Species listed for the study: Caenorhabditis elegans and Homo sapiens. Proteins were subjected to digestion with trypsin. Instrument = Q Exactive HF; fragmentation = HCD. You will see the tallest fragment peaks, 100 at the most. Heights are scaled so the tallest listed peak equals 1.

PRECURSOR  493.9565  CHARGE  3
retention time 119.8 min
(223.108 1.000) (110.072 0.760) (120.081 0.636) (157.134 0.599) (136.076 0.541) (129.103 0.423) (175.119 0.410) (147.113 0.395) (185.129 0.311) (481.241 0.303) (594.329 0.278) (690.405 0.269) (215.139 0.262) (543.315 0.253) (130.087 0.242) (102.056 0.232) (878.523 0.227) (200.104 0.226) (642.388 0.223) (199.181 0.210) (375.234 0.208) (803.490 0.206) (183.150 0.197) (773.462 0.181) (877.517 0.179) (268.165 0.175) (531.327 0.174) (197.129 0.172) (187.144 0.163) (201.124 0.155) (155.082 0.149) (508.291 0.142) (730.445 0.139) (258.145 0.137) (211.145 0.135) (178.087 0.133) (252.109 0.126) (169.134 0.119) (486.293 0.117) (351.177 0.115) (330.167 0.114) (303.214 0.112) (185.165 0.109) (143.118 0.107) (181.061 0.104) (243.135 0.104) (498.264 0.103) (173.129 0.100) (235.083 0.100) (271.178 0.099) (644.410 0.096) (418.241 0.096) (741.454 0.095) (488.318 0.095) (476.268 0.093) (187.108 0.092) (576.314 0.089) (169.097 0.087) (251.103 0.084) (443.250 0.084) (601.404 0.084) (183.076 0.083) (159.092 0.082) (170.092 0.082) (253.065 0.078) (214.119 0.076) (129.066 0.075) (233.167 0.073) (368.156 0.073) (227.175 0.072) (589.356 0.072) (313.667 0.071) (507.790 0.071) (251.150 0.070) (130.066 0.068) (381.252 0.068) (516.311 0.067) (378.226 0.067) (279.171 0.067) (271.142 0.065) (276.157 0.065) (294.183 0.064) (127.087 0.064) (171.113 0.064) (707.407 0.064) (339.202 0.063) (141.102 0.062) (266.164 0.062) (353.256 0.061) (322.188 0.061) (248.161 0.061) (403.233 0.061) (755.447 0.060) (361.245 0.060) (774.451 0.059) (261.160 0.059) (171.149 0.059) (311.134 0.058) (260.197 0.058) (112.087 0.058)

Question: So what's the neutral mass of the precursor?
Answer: Neutral mass = 3 × (m/z − 1.00728) = 1478.848 Da.

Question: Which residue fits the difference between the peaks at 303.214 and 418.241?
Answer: gap=115.027; residue=aspartate (D); residue mass=115.027

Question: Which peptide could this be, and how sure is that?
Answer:
1) HTELLIELIDRK 99%

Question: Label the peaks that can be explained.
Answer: 147.113 = y1, 303.214 = y2, 418.241 = y3, 531.327 = y4, 266.164 = y4(2+), 644.410 = y5, 773.462 = y6, 368.156 = b3, 481.241 = b4, 594.329 = b5, 707.407 = b6, 129.103 = y1-H2O, 130.087 = y1-NH3, 755.447 = y6-H2O, 378.226 = y6-H2O(2+), 576.314 = b5-H2O, 102.056 = imm E, 110.072 = imm H, 112.087 = imm R-NH3
Likely interfering peptide: SYVNHFELISLR [z=3] - 175.119 = y1, 251.103 = b2, 375.234 = y3, 488.318 = y4, 601.404 = y5, 730.445 = y6, 877.517 = y7